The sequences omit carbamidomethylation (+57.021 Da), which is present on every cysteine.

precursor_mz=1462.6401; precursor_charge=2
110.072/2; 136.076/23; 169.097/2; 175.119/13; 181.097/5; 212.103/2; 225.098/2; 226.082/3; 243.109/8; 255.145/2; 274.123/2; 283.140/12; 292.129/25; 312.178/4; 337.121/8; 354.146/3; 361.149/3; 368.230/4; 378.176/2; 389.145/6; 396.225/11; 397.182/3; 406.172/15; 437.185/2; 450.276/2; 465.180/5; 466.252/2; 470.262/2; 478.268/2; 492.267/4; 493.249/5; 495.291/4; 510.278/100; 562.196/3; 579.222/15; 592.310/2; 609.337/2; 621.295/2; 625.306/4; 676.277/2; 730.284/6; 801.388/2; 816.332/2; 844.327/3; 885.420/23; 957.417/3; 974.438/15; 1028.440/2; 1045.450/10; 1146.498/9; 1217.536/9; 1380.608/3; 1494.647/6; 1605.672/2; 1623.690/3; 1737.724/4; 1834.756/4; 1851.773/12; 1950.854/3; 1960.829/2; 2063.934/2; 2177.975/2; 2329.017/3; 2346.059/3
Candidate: [Acetyl]-MYQNPANLVNNENYATCPYDPTHR, 99%
Molecular formula: C125H182N36O42S2; Intensity explained: 89%; Backbone bonds with an ion: 20 of 23; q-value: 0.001; Protein match: Gametocyte-specific factor 1-like (LOC118278652, A0A2H1VM90); Location: 1-24; Taxon: Spodoptera frugiperda; Order not fixed by the main ion series: M1-Y2, P18-Y19, P21-T22
Labelled peaks:
175.12 y1
312.18 y2
510.28 y4
625.31 y5
885.42 y7
1045.45 y8
1146.50 y9
1217.54 y10
1380.61 y11
1494.65 y12
1623.69 y13
1737.72 y14
1851.77 y15
1950.85 y16
2063.93 y17
2177.98 y18
2346.06 y20
337.12 b2
465.18 b3
579.22 b4
676.28 b5
974.44 b8
492.27 y4-H2O
493.25 y4-NH3
1605.67 y13-H2O
1834.76 y15-NH3
2329.02 y20-NH3
562.20 b4-NH3
730.28 b6-NH3
844.33 b7-NH3
957.42 b8-NH3
437.19 a3
169.10 internal PA
212.10 internal NP
243.11 internal QN
283.14 internal NPA
292.13 internal YQ
396.23 internal PANL
397.18 internal NPAN
406.17 internal YQN
495.29 internal PANLV
609.34 internal PANLVN
110.07 H immonium
136.08 Y immonium

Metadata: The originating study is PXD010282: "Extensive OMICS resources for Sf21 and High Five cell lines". The study's record names Spodoptera frugiperda and Trichoplusia ni. Experimental condition: strain: Sf21; material: cells; extract: tryptic peptides, high pH reversed-phase prefractionated; method: MaxQuant Andromeda peak list, HCD FTMS. The proteins were cleaved with trypsin. Fragments with a clear isotope pattern were recalculated as singly charged ions.